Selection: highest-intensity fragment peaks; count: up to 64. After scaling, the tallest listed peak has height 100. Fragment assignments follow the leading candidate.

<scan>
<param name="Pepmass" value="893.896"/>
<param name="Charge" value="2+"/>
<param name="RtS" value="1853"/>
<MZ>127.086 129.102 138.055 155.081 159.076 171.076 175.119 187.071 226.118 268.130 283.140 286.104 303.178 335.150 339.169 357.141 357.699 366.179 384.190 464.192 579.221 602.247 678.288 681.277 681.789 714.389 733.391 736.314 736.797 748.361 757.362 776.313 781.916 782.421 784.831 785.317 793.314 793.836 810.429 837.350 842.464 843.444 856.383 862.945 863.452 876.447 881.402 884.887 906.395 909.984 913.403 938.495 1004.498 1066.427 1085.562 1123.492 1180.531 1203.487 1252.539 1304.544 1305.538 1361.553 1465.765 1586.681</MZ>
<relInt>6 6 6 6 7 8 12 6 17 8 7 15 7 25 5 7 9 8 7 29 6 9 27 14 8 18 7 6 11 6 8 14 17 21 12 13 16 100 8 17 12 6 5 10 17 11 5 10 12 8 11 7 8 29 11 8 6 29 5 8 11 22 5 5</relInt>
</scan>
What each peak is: 159.076 = internal-GT | 175.119 = y1 | 226.118 = internal-PQ | 283.140 = internal-PQG | 335.150 = y2 | 384.190 = internal-PQGT | 464.192 = y3 | 579.221 = y4 | 602.247 = y9++ | 678.288 = y5 | 681.277 = y11++ | 736.314 = y12-H2O++ | 736.797 = y12-NH3++ | 784.831 = y13-H2O++ | 785.317 = y13-NH3++ | 793.314 = y6 | 793.836 = y13++ | 837.350 = y14++ | 881.402 = b8 | 884.887 = prec-H2O++ | 906.395 = y7 | 1066.427 = y8 | 1203.487 = y9 | 1304.544 = y10 | 1305.538 = y10 isotope | 1361.553 = y11 | 1586.681 = y13
Peptide matches:
1) LSPQGTHC[Carbamidomethyl]LDVDEC[Carbamidomethyl]R [almost certain, 99%]
Chemical formula: C71H115N23O27S2 | Monoisotopic mass: 1785.7774 Da | Bond coverage: 13 of 14 | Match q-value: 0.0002 | Measured neutral mass: 1785.777 Da

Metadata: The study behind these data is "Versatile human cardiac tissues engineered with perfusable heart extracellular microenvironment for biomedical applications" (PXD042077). Organism(s): Sus scrofa domesticus. Experimental condition: material: decellularized heart extracellular matrix hydrogel. The sample was digested using trypsin. Spectra from Q Exactive HF, fragmentation method HCD.